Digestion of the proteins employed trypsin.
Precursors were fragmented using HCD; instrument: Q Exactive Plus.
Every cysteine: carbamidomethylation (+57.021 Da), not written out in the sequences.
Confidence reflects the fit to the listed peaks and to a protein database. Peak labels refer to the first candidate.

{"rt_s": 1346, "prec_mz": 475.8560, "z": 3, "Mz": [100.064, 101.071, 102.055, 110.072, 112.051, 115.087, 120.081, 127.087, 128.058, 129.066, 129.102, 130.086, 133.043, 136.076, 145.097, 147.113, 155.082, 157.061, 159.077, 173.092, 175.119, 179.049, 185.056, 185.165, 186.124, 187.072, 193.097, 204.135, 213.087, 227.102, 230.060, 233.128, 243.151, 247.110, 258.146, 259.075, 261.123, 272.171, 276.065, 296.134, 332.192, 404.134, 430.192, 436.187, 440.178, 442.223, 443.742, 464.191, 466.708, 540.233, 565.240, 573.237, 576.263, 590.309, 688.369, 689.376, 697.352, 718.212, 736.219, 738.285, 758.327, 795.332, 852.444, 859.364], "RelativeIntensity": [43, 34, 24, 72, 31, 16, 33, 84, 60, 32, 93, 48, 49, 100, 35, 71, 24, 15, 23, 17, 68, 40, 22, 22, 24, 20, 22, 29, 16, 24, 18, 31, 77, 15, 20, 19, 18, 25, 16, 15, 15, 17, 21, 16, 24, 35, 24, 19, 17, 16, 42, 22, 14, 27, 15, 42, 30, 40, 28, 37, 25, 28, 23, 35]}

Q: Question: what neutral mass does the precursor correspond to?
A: It is 1424.546 Da, since (m/z − 1.00728) × 3 gives that value.

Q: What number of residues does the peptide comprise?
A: 12 residues in total.

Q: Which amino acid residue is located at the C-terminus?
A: That is lysine (K).

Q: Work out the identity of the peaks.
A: 147.113: y1 +K | 436.187: y3 +CE | 758.327: y6 +GQH | 859.364: y7 +T | 430.192: y7^2+ | 540.233: y9^2+ +GY | 276.065: b2 +CD | 129.102: y1-18 | 130.086: y1-17 | 258.146: y2-18 | 133.043: a1 | 101.071: immonium Q | 102.055: immonium E | 110.072: immonium H | 136.076: immonium Y

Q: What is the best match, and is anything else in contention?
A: CDAGYTGQHCEK, firm

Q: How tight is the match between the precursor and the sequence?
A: We calculate m/z 475.8556, so the error is +0.9 ppm.

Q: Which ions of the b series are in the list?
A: b2.

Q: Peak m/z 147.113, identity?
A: For m/z 147.113, the assignment is y1: the last residue (K), charge 1+.

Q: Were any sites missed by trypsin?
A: Count: 0.